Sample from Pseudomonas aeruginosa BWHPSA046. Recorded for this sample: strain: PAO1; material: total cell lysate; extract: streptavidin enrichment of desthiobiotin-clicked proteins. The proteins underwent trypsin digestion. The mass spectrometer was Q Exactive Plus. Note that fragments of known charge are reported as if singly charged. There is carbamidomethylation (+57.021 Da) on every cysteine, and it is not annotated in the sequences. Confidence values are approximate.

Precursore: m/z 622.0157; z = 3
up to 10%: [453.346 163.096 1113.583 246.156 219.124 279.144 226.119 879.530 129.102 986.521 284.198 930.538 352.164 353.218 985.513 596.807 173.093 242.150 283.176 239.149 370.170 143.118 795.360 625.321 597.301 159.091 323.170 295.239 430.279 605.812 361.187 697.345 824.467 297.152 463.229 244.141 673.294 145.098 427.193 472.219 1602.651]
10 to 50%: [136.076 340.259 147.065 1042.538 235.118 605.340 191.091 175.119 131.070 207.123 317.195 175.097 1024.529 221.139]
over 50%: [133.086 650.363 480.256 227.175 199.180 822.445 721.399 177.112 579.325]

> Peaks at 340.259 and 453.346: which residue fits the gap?
It works out to 113.087, which fits leucine or isoleucine (L/I) (residue mass 113.084).

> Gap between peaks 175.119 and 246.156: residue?
The observed gap, 71.037, agrees with the residue mass of alanine (A), 71.037.

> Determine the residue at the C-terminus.
Arginine (R)

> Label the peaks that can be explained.
Imm-Y (136.076) | TA-CO internal (145.098) | TA internal (173.093) | y1 (175.119) | a2 (199.180) | GPA internal (226.119) | b2 (227.175) | AAV internal (242.150) | y2 (246.156) | ILG internal (284.198) | y3 (317.195) | b3 (340.259) | b4 (453.346) | y4-NH3 (463.229) | y4 (480.256) | y5 (579.325) | y12-H2O++ (596.807) | y12-NH3++ (597.301) | y12++ (605.812) | y13-H2O++ (625.321) | y6 (650.363) | y15-H2O++ (697.345) | y7 (721.399) | y8 (822.445) | b10 (879.530) | y9 (985.513) | y9 iso1 (986.521) | y10-H2O (1024.529) | y10 (1042.538)

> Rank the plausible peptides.
LIILGSGPAGYTAAVYAAR
Conf.: confident, 99%

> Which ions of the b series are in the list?
b2, b3, b4 and b10.

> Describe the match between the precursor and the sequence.
Error -0.1 ppm vs. calculated m/z 622.0158.

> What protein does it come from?
Thioredoxin reductase (CAZ10_15030, A0A241XRD6), residues 9 to 27 (not unique: other genes encoding it, 1).

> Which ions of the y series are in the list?
y1, y2, y3, y4, y5, y6, y7, y8, y9, y10 and y12.